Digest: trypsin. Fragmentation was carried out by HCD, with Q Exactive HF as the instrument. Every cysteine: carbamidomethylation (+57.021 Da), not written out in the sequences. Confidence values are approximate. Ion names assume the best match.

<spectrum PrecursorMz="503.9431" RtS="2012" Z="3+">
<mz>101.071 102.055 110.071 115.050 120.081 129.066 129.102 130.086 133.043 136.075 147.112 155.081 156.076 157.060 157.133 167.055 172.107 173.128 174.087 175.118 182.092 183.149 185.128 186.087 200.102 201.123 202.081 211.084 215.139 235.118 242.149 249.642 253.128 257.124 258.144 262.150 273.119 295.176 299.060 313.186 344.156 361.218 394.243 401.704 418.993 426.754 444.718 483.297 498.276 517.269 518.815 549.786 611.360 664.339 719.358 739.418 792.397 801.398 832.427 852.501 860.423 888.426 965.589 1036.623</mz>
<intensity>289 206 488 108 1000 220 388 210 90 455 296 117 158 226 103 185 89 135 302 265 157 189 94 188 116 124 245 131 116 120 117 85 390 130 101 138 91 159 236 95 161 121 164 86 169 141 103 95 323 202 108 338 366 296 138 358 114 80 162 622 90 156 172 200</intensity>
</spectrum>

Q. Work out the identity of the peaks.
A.
- y1 +K, 147.112
- y6, 517.269
- y7 +F, 664.339
- y8 +H, 801.398
- y9 +S, 888.426
- y9++, 444.718
- y11++ +PI, 549.786
- b2 +QA, 200.102
- b3 +L, 313.186
- y1-H2O, 129.102
- y1-NH3, 130.086
- y2-NH3, 201.123
- b2-H2O, 182.092
- b3-H2O, 295.176
- b4-H2O, 394.243
- a1, 101.071
- a2, 172.107
- int. GQA, 257.124
- imm H, 110.071
- imm F, 120.081

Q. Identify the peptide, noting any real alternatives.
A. QALVPISHFGGGQAK
Confidence: 99%

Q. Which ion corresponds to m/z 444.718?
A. m/z 444.718 = y9++; the last 9 residues (SHFGGGQAK), charge 2+.

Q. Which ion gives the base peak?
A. The peak at m/z 120.081 is imm F: the immonium ion of phenylalanine.

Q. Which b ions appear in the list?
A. b2 and b3.